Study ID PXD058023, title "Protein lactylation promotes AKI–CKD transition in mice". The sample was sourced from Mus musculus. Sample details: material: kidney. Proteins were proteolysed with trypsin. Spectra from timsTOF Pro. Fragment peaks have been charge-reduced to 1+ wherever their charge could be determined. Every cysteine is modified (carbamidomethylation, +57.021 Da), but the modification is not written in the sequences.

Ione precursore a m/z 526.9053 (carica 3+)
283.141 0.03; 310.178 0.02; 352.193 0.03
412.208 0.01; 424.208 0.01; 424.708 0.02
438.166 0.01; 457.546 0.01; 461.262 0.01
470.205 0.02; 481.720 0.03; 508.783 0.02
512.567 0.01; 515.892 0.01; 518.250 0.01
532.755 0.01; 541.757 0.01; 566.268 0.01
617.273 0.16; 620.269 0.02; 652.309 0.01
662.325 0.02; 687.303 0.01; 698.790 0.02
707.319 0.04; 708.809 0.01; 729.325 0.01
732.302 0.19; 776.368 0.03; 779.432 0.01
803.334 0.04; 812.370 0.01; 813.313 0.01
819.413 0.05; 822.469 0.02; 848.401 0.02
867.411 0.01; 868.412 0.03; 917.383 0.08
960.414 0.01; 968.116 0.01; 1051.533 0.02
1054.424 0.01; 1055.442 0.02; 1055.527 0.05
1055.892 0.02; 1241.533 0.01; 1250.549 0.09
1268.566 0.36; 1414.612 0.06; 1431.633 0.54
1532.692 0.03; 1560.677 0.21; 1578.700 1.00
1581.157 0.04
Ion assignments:
310.178 y2
470.205 y3
617.273 y4
732.302 y5
803.334 y6
917.383 y7
1054.424 y8
1268.566 y9
1431.633 y10
662.325 b4
776.368 b5
424.208 b6^2
481.720 b7^2
1250.549 y9-18
707.319 y10-18^2
283.141 a2
1578.700 precursor
Matches:
* FYK[+86.0368]HNADFCYK | probable
Modifications: hydroxyisobutyrylation on K3
Elemental formula: C74H99N17O20S
Calculated mass: 1577.6973 Da
Precursor mass error: -2.0 ppm
Share of listed intensity explained: 75%
Bonds covered: 9 of 10
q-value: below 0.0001
Protein: Sorbitol dehydrogenase (Sord, Q64442)